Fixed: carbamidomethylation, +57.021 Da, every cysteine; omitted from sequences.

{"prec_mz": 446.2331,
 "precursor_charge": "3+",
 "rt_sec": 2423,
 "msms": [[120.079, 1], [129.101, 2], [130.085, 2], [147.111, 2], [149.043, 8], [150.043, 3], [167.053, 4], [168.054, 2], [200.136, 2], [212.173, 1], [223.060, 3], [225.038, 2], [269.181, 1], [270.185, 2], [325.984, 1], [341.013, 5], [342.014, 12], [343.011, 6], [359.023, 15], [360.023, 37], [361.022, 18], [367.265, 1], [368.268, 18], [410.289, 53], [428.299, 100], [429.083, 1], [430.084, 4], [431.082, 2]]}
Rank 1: NSNSIREFLEK
How sure: 60%
Alternatives: none of these (prob. 40%)
Precursor neutral mass: 1335.677 Da
Annotation: 147.11 y1 +K; 129.10 y1-H2O; 130.09 y1-NH3; 120.08 imm. F

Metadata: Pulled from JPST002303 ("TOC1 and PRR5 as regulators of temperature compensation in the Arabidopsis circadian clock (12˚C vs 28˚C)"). This sample is of Arabidopsis thaliana origin. Digest: trypsin. Run on Orbitrap Exploris 480, fragmented with HCD.